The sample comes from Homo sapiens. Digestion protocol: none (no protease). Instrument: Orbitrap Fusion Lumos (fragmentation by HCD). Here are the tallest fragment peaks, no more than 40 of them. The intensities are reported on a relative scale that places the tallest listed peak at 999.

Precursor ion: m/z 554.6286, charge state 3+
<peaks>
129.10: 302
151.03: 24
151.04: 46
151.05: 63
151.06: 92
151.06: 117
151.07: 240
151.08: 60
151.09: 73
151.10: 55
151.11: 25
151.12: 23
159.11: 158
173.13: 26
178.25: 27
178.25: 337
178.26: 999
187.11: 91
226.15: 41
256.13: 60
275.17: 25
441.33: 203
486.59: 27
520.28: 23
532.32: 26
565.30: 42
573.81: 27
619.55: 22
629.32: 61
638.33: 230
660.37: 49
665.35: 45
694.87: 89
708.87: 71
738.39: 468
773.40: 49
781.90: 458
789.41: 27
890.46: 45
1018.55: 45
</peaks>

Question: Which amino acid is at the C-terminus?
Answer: Residue: glutamine (Q).

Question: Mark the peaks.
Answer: 159.11 [a(2)]; 187.11 [b(2)]; 256.13 [b(3)-H2O]; 275.17 [y(2)]; 565.30 [y(10)-NH3^2]; 573.81 [y(10)^2]; 629.32 [y(11)-H2O^2]; 638.33 [y(11)^2]; 660.37 [y(6)]; 694.87 [y(12)^2]; 738.39 [y(13)^2]; 773.40 [y(14)-NH3^2]; 781.90 [y(14)^2]; 789.41 [y(7)]; 890.46 [y(8)]; 1018.55 [y(9)]

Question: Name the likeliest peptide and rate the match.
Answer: VSSIEQKTEGAEKKQ
Conf.: near certain, 99%

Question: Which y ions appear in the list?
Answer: y2, y6, y7, y8, y9, y10, y11, y12, y13 and y14.

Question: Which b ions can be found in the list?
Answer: b2.

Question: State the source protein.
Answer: 14-3-3 protein zeta/delta (YWHAZ, P63104), residues 62 to 76.

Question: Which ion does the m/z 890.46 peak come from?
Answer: m/z 890.46 is labelled y(8), which refers to the last 8 residues (TEGAEKKQ), charge 1+.